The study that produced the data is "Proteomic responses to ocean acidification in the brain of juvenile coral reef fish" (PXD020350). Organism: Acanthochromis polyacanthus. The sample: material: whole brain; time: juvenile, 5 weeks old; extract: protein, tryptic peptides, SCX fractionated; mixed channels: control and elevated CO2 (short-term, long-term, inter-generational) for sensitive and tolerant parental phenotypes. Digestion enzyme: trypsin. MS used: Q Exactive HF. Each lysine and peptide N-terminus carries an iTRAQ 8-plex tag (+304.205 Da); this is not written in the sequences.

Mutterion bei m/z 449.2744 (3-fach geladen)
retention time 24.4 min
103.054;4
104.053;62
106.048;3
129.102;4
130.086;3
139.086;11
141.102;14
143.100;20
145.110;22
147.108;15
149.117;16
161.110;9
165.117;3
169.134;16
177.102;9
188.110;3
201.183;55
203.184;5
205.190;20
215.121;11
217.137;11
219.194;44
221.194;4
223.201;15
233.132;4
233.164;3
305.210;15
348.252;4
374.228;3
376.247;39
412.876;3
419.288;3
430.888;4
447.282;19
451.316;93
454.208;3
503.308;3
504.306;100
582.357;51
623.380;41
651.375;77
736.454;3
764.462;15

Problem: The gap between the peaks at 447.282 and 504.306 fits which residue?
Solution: The step is 57.024; glycine (G) has residue mass 57.021 and matches it.

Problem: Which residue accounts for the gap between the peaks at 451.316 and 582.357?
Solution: Gap of 131.041 observed, consistent with residue mass 131.040 for methionine (M).

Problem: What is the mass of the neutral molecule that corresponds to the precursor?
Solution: Result 1344.801 Da; calc: (m/z − 1.00728) × 3.

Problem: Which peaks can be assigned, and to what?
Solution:
- y1, 451.316
- y2, 582.357
- b1, 376.247
- b2, 447.282
- b3, 504.306
- b4, 651.375
- b5, 764.462
- a1, 348.252
- a2, 419.288
- a4, 623.380
- Imm-M, 104.053
- tag ion, 305.210

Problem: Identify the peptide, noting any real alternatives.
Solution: AAGFLMK (secure)

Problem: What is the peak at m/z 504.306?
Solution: Ion: b3. m/z: 504.306. Corresponds to the first 3 residues (AAG), charge 1+.

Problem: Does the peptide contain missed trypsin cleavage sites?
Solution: No missed sites.